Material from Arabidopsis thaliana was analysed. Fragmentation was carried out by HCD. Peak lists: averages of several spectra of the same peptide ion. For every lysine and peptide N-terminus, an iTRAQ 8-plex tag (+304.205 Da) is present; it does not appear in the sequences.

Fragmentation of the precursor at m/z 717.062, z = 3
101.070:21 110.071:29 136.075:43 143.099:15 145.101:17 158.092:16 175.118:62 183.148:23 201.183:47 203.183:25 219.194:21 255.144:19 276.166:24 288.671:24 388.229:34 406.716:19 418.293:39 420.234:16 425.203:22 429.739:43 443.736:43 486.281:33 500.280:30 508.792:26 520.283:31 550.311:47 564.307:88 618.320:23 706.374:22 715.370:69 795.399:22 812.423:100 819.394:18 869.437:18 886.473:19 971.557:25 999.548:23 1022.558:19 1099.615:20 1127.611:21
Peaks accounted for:
m/z 175.12: y1
m/z 388.23: y4
m/z 618.32: y6
m/z 715.37: y7
m/z 812.42: y8
m/z 406.72: y8++
m/z 1022.56: y10
m/z 420.23: b1
m/z 288.67: b2++
m/z 886.47: b4
m/z 443.74: b4++
m/z 999.55: b5
m/z 500.28: b5++
m/z 1127.61: b6
m/z 564.31: b6++
m/z 158.09: y1-NH3
m/z 795.40: y8-NH3
m/z 706.37: b3-NH3
m/z 869.44: b4-NH3
m/z 971.56: a5
m/z 1099.62: a6
m/z 425.20: internal PPTE
m/z 101.07: Imm-Q
m/z 136.08: Imm-Y
Proposed peptide: DRFYLQPLPPTEAAAR (confidence 99%)
PTMs: only the fixed ones
Matched intensity: 64%
Bond coverage: 10 of 15
Organism: Arabidopsis thaliana
Order taken from the database: F3-Y4, P7-L8, T11-E12